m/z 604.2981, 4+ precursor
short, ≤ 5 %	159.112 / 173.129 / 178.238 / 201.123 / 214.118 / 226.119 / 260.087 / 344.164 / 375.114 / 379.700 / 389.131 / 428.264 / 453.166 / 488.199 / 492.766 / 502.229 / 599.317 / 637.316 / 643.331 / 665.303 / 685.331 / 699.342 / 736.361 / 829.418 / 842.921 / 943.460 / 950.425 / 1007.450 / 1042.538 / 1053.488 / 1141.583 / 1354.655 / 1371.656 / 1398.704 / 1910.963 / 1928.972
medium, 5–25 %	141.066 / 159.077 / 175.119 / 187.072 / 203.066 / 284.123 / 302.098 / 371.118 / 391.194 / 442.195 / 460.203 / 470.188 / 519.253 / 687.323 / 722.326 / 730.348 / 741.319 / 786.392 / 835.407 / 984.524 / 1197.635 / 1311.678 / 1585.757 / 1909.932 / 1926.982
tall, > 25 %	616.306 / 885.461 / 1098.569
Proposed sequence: GEDSVPDTVHHVVVNVNPQTDR 0.99
Modified residues: none | Elemental formula: C101H160N32O37 | Calculated mass: 2413.1622 Da | Error: +0.4 ppm | Bond coverage: 13 of 21 | Species: Trichoplusia ni | Neutral mass: 2413.163 Da | Order taken from the database: P6-V13, T20-D21
Explained peaks:
* 159.077 = a2
* 173.129 = int. TV-28
* 175.119 = y1
* 187.072 = b2
* 201.123 = int. TV
* 203.066 = int. DS
* 214.118 = int. VN
* 226.119 = int. PQ
* 302.098 = b3
* 371.118 = b4-18
* 389.131 = b4
* 391.194 = y3
* 442.195 = int. PQTD
* 460.203 = a5
* 470.188 = b5-18
* 488.199 = b5
* 502.229 = y4-17
* 519.253 = y4
* 616.306 = y5
* 687.323 = int. PDTVHH
* 730.348 = y6
* 736.361 = b14(2+)
* 786.392 = y21(3+)
* 829.418 = y7
* 842.921 = b16(2+)
* 943.460 = y8
* 1042.538 = y9
* 1585.757 = b15
* 1926.982 = y17

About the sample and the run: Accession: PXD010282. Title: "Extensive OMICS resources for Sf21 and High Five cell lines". The study's record names Spodoptera frugiperda and Trichoplusia ni. Sample conditions: strain: High Five; material: cells; extract: tryptic peptides, high pH reversed-phase prefractionated; method: MaxQuant Andromeda peak list, HCD FTMS. Enzymatic digestion was performed using trypsin. Fragment peaks have been charge-reduced to 1+ wherever their charge could be determined.